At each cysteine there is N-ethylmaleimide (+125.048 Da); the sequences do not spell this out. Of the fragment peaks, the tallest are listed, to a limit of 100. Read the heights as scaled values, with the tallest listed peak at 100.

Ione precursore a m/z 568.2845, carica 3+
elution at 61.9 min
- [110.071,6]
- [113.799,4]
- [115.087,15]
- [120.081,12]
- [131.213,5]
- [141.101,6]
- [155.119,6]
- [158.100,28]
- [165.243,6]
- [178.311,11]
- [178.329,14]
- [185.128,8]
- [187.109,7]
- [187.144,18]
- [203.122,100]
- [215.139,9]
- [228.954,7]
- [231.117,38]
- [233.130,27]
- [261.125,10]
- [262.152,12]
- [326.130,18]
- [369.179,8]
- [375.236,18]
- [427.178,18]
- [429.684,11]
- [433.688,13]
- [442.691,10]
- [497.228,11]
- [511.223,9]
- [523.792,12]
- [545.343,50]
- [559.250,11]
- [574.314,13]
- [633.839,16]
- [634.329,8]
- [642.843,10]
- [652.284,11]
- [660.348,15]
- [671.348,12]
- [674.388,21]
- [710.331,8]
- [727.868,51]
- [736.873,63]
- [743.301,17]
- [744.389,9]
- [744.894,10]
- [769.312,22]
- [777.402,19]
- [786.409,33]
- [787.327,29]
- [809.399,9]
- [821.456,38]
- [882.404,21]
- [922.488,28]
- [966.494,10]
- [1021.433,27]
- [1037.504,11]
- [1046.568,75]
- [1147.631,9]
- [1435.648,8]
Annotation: 262.152 is y(2), 375.236 is y(3), 545.343 is y(5), 674.388 is y(6), 821.456 is y(7), 1046.568 is y(9), 523.792 is y(9)²⁺, 1147.631 is y(10), 574.314 is y(10)²⁺, 642.843 is y(11)²⁺, 671.348 is y(12)²⁺, 736.873 is y(13)²⁺, 786.409 is y(14)²⁺, 231.117 is b(2), 882.404 is b(8), 633.839 is y(11)-H2O²⁺, 634.329 is y(11)-NH3²⁺, 727.868 is y(13)-H2O²⁺, 777.402 is y(14)-H2O²⁺, 203.122 is a(2), 326.130 is internal MGH, 427.178 is internal MGHT, 110.071 is immonium H, 120.081 is immonium F
Shortlist:
* MVMGHTPQFEGILSR (confidence 99%)
Mods: none
Chemical formula: C74H119N21O21S2
Backbone bonds with an ion: 11 of 14

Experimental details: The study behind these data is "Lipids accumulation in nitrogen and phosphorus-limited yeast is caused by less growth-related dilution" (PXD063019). The study's record names Yarrowia lipolytica and Rhodotorula toruloides. Recorded for this sample: strain: IFO0880; material: cells; method: label-free data-dependent acquisition, Orbitrap Fusion Lumos. Proteins were digested with trypsin. Fragmentation type: HCD.